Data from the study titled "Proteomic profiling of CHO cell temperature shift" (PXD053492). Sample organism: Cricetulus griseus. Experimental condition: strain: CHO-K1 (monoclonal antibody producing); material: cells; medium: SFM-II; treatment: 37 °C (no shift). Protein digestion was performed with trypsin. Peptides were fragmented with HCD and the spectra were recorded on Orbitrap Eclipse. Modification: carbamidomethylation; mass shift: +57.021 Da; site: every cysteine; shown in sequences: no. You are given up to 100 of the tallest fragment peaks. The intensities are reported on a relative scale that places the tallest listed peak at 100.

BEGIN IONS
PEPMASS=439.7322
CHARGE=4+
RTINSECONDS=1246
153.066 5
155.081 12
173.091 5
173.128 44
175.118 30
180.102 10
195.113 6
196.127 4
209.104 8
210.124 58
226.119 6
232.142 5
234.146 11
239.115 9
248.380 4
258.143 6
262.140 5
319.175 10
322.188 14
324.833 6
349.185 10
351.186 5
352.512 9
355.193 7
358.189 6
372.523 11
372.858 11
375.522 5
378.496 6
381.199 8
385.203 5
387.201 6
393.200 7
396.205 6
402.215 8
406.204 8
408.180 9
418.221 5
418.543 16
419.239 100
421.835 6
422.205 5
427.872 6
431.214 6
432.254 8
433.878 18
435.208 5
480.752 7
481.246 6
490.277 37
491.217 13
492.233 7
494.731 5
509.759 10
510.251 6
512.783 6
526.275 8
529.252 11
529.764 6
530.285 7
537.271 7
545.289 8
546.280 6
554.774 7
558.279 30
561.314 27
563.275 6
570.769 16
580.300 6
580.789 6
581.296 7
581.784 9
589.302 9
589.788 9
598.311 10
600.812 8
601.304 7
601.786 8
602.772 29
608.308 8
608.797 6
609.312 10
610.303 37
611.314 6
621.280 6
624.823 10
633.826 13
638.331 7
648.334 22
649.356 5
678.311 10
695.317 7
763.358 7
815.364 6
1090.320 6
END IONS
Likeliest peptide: KVAHSDKPGSTSAAPFR 0.99
Modifications: none
Chemical formula: C76H122N24O24
Mass error: -3.8 ppm
Neutral mass: 1754.900 Da
Labelled peaks: y1+ = 175.12; y3++ = 210.12; y2+ = 322.19; AAPF internal = 387.20; y3-NH3+ = 402.22; y3+ = 419.24; y4+ = 490.28; y15+++ = 510.25; b11-NH3++ = 546.28; y5+ = 561.31; b12-H2O++ = 589.30; b12-NH3++ = 589.79; b12++ = 598.31; y12-H2O++ = 608.31; y12-NH3++ = 608.80; b13-H2O++ = 624.82; b13++ = 633.83; b6+ = 638.33; y6+ = 648.33